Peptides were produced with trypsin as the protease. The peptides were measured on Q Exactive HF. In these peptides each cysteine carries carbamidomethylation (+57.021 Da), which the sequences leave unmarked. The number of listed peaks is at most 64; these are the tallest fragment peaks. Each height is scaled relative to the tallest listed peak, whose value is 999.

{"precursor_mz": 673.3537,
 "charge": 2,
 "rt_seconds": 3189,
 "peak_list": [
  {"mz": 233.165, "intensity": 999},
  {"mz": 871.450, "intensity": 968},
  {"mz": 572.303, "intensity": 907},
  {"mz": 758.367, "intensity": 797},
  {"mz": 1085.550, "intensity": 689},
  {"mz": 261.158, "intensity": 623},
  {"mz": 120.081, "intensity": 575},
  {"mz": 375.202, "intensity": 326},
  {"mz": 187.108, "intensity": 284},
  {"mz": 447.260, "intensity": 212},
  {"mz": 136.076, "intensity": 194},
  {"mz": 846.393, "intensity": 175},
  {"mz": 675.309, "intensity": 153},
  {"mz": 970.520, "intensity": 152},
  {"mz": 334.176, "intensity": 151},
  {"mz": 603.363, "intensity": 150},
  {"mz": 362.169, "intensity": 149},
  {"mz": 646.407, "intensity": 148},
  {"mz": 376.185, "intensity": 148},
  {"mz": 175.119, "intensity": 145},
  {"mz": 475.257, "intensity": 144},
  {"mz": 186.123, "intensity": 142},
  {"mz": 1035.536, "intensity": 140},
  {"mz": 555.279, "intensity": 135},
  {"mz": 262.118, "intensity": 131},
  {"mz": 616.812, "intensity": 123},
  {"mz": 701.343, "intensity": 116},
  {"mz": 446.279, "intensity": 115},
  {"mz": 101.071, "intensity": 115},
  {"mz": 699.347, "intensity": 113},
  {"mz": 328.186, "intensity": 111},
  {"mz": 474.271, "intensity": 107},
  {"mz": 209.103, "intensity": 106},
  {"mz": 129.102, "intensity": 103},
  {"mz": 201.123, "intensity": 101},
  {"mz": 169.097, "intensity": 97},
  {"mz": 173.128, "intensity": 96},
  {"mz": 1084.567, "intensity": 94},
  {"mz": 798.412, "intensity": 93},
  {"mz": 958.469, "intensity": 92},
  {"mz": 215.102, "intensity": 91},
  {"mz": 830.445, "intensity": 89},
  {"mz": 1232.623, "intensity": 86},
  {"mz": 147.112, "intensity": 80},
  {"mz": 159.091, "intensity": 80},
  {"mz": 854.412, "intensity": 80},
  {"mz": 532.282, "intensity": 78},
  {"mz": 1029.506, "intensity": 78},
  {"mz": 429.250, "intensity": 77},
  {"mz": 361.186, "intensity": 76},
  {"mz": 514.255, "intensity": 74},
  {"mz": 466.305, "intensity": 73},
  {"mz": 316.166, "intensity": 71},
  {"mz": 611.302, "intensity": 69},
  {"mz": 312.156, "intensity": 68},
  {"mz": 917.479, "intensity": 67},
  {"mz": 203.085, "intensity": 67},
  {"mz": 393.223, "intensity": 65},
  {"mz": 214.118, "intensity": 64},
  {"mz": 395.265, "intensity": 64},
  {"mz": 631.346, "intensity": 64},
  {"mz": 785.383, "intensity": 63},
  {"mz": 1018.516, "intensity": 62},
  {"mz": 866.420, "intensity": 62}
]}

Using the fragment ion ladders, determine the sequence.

The precursor has m/z 673.3537 and charge 2+, which gives a neutral mass of 1344.693 Da.

y ladder from the C-terminus, baseline water + proton = 19.018:
y1 147.112: +128.094 = K
y? 572.303: +425.191 = a gap of unknown composition
y? 701.343: +129.040 = E
y? 758.367: +57.024 = G
y? 1232.623: +474.256 = a gap of unknown composition
From: last y ion; to: whole peptide (MH+); difference: 113.08 = L/I

b ladder from the N-terminus, baseline proton = 1.007:
b2 261.158: +260.151 = a gap (could be F + L/I, in either order)
b3 376.185: +115.027 = tentatively D
b4 475.257: +99.072 = V
b? 871.450: +396.193 = a gap of unknown composition
b? 970.520: +99.070 = V
b? 1085.550: +115.030 = D
Taking water and the last b ion from MH+ leaves 242.14 = a gap (could be E + L/I, or K + N, in either order)

The complement of y 1232.623 lies 147.07 from b 261.158: F
The complement of y 758.367 lies 113.08 from b 475.257: L/I
The complement of y 572.303 lies 97.05 from b 871.450: P
The complement of y 147.112 lies 114.05 from b 1085.550: N

Together the steps give LF(115.027 Da)VLGEPVDNK, with each open stretch written as its mass. Read L as L or I.

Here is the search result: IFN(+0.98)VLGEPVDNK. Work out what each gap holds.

115.027 Da is N(+0.98), whose residues add up to 115.027.
The whole peptide comes to 1344.693 Da, against 1344.693 measured.

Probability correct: 0.90
Annotated peaks: y(1) +K = 147.11; y(5) = 572.30; y(6) +E = 701.34; y(7) +G = 758.37; y(11) = 1232.62; y(11) 2+ = 616.81; b(2) +IF = 261.16; b(3) +N(+0.98) = 376.19; b(4) +V = 475.26; b(8) = 871.45; b(9) +V = 970.52; b(10) +D = 1085.55; y(1)-H2O = 129.10; y(5)-NH3 = 555.28; y(8)-NH3 = 854.41; a(2) = 233.17; a(4) = 447.26; int. N(+0.98)V-CO = 187.11; int. N(+0.98)V = 215.10; int. PVD = 312.16; int. N(+0.98)VL = 328.19; int. FN(+0.98)V = 362.17; imm F = 120.08